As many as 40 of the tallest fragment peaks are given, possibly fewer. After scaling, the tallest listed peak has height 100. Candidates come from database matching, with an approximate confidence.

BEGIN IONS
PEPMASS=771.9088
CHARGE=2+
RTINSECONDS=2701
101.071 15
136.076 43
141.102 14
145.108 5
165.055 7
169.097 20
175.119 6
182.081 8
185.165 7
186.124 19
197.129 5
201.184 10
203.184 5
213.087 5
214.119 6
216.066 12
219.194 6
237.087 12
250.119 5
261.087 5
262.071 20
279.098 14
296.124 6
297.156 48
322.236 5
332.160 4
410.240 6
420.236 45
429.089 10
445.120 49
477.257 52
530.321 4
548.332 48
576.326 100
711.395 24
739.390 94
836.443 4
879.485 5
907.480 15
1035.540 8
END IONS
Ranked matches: {"[iTRAQ8plex]-DGVYPAQLVNY": "99%"}
Modifications: an iTRAQ 8-plex tag on the N-terminus | Calculated monoisotopic mass: 1541.8033 Da | Precursor mass error: -0.1 ppm | Explained intensity: 77% | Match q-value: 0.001 | Protein: Huntingtin-interacting protein 1-related protein (Hip1r, Q99PW9) | Precursor neutral mass: 1541.803 Da
Peak assignments: b_3 = 576.326 | b_4 = 739.390 | b_2 = 477.257 | internal PAQ = 297.156 | a_3 = 548.332 | b_1 = 420.236 | Imm-Y = 136.076 | a_4 = 711.395 | internal PA = 169.097 | internal VN-CO = 186.124 | b_6 = 907.480 | Imm-Q = 101.071 | internal PA-CO = 141.102 | y_2-NH3 = 279.098 | y_1 = 182.081 | b_7 = 1035.540 | y_2 = 296.124 | internal PAQL = 410.240 | internal VN = 214.119 | a_6 = 879.485 | b_5 = 836.443 | internal YPA = 332.160

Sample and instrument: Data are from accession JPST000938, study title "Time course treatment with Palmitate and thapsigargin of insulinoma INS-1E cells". The sample was taken from Rattus rattus. Conditions of this sample: material: INS-1E insulinoma cells; strain: INS-1E. Proteins were proteolysed with trypsin. For these measurements the instrument was LTQ Orbitrap Velos and fragmentation was done by HCD.